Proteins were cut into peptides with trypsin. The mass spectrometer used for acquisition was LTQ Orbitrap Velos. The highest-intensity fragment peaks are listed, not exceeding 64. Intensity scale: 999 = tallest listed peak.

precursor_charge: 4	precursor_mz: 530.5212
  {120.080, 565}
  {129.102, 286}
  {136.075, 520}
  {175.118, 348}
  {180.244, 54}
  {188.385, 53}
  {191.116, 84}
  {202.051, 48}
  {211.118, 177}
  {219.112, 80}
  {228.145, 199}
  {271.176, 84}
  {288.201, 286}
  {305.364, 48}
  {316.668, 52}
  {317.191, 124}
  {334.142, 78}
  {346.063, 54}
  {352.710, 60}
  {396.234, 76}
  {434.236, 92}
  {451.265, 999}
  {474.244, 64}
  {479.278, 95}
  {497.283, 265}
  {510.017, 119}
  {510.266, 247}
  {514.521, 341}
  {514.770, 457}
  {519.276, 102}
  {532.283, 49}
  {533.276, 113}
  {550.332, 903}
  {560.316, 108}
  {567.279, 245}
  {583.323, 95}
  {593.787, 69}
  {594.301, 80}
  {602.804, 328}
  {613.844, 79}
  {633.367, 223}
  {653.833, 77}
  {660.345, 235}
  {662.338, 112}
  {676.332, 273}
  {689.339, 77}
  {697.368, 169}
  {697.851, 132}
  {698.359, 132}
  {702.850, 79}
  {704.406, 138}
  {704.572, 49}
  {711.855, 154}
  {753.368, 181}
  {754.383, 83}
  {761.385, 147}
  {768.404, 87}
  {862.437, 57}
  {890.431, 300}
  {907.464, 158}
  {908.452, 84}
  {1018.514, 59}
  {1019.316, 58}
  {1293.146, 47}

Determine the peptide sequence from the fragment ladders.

Neutral precursor mass: 2118.056 Da, from m/z 530.5212 at charge 4+.

Stepping through the y ions from the C-terminus, beginning from water plus a proton (19.018):
y1 175.118: +156.100 = R
y2 288.201: +113.083 = L/I
y3 451.265: +163.064 = Y
y4 550.332: +99.067 = V
y5 697.368: +147.036 = M(+15.99)
y6 768.404: +71.036 = A
MH+ exceeds the last y ion by 1350.66, corresponding to a gap, not read here

b-ion ladder, read starting at the N-terminus, from a single proton (1.007):
b2 228.145: +227.138 = a gap consistent with A + R, or L/I + N, or Q + V
b4 396.234: +168.089 = a gap consistent with A + P
b5 497.283: +101.049 = T
b6 660.345: +163.062 = Y
b7 761.385: +101.040 = T
b8 890.431: +129.046 = E
b9 1018.514: +128.083 = K

Joining the ladders at b 1018.514 and y 768.404: 333.15 = a gap consistent with F + W

Together the steps give <gap 227.138><gap 168.089>TYTEK<gap 333.15>AM(+15.99)VYLR, with each open stretch written as its mass. Any L could be I.

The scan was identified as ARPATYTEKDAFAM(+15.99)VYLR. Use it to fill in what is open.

AR accounts for the 227.138 gap (calc. 227.138).
PA accounts for the 168.089 gap (calc. 168.090).
DAF accounts for the 333.15 gap (calc. 333.132).
Whole peptide: calculated 2118.057 Da, measured 2118.056.

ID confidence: very high
Fragment matches: 175.118 y1, 288.201 y2, 451.265 y3, 550.332 y4, 697.368 y5, 768.404 y6, 228.145 b2, 396.234 b4, 497.283 b5, 660.345 b6, 761.385 b7, 890.431 b8, 1018.514 b9, 567.279 b10 2+, 602.804 b11 2+, 676.332 b12 2+, 711.855 b13 2+, 271.176 y2-NH3, 434.236 y3-NH3, 633.367 y5-CH4SO, 704.406 y6-CH4SO, 211.118 b2-NH3, 479.278 b5-H2O, 593.787 b11-H2O 2+, 702.850 b13-H2O 2+, 862.437 a8, 514.521 p-CH4SO 4+, 191.116 AF-CO internal, 219.112 AF internal, 120.080 imm F, 136.075 imm Y, 514.770 p-CH4SO 4+ 13C